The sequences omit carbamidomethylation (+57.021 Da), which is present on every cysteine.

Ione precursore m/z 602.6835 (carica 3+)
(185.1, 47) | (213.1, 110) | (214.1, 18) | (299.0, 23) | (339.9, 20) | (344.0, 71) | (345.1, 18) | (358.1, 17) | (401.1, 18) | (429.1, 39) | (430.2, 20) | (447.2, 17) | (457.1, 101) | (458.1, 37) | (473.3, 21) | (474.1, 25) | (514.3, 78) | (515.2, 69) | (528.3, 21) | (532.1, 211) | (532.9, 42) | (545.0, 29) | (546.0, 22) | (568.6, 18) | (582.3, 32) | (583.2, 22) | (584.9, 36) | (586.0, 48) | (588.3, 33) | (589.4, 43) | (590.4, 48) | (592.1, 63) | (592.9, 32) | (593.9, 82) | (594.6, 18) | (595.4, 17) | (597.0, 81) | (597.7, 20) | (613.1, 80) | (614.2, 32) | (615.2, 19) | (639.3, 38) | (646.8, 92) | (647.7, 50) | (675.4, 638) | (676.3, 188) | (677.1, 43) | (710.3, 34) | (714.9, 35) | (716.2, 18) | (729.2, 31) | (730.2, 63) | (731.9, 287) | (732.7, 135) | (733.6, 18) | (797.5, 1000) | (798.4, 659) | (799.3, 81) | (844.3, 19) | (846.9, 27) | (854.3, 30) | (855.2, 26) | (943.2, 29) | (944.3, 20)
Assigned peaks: 854.3 [y7]; 675.4 [y12²⁺]; 731.9 [y13²⁺]; 797.5 [y14²⁺]; 532.1 [y14³⁺]; 846.9 [y15²⁺]; 213.1 [b2]; 344.0 [b3]; 457.1 [b4]; 514.3 [b5]; 613.1 [b6]; 710.3 [b7]; 185.1 [a2]; 646.8 [y11²⁺ or b12²⁺]; 458.1 [b4 iso1]; 614.2 [b6 iso1]
Match: LVMLGVPNKPLELHVF
Posterior probability: 0.99
PTMs: none; Elemental formula: C86H140N20O20S; Theoretical neutral mass: 1805.0273 Da; Error: +0.7 ppm; Cleavages seen: 8 of 15; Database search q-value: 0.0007; Cleavage: one end was not made by the enzyme; Stretches of unproven order: N8-K9, P10-F16

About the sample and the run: The proteins were cleaved with trypsin. The fragmentation method was CID. Fragment masses are of low resolution, good to about 0.5 m/z.